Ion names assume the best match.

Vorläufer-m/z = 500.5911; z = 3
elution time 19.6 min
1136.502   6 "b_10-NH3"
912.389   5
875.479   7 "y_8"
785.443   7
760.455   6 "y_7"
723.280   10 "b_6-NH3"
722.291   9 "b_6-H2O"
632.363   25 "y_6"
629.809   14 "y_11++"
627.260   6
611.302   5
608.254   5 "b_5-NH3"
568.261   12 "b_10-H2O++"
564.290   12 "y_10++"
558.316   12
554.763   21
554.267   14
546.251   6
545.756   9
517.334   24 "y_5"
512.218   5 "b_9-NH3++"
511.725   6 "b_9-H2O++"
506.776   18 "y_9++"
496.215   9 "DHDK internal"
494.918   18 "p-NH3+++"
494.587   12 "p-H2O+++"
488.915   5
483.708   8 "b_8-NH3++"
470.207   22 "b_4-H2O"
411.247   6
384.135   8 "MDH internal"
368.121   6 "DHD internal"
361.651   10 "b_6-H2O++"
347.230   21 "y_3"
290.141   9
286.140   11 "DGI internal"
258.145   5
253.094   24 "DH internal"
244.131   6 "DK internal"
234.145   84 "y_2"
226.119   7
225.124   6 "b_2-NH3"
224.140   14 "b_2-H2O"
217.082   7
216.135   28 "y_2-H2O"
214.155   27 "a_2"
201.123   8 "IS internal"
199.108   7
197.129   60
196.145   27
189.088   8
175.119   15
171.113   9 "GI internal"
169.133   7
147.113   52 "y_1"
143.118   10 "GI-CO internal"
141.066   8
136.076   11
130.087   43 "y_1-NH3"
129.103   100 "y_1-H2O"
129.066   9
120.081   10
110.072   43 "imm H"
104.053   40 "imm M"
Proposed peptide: QLMDHDKDGIISK - 99%
Modified residues: none | Chemical formula: C63H106N18O22S | Precursor mass error: +4.3 ppm | Explained intensity: 73% | Bonds covered: 10 of 12 | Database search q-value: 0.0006 | From protein: Myosin regulatory light chain (A0A9E7YWL6) | Position in protein: 69-81 | Cleavage: one end was not made by the enzyme

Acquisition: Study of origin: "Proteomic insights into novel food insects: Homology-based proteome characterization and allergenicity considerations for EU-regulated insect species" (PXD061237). Six edible insect species were profiled by nanoflow LC-MS/MS to build homology-based protein databases and detect allergens. The design compares species rather than treatments. Conditions of this sample: material: dried whole insect powder. Cleaved with trypsin. What were the spectra measured on? Q Exactive HF.